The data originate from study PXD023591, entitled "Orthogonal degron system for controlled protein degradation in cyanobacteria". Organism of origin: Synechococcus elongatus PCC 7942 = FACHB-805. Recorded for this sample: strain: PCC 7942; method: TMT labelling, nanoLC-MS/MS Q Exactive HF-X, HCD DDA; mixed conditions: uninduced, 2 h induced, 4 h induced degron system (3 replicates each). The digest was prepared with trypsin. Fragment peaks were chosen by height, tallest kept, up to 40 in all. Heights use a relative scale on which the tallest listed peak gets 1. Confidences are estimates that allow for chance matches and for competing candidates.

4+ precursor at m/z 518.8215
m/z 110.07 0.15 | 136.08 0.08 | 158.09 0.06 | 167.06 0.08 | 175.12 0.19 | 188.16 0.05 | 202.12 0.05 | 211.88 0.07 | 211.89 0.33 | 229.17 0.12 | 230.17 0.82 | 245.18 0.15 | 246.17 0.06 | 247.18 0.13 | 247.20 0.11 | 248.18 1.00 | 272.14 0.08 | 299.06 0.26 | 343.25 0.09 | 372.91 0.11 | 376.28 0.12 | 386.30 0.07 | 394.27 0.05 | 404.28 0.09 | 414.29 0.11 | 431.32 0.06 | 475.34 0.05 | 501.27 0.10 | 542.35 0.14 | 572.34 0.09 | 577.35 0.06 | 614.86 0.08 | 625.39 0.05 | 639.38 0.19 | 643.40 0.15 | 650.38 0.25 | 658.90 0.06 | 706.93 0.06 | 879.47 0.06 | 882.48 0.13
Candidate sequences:
1) [+229.1629]-IAQTIAESRERIVK[+229.1629] (prob. 99%)
Chemical formula: C85[13C]8H164N24[15N]2O26
Calculated mass: 2071.2519 Da
Cleavages seen: 8 of 13
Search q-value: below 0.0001
From protein: Allophycocyanin alpha chain (apcA, P06112)
Order not fixed by the main ion series: A6-E7, S8-I12
Peak assignments: 230.17 (intact tag); 343.25 (b1+); 372.91 (y7+++); 376.28 (y1+); 386.30 (a2+); 414.29 (b2+); 475.34 (y2+); 542.35 (b3+); 614.86 (y8-NH3++); 625.39 (b4-H2O+); 643.40 (b4+); 650.38 (y9-NH3++); 658.90 (y9++); 706.93 (y10-NH3++)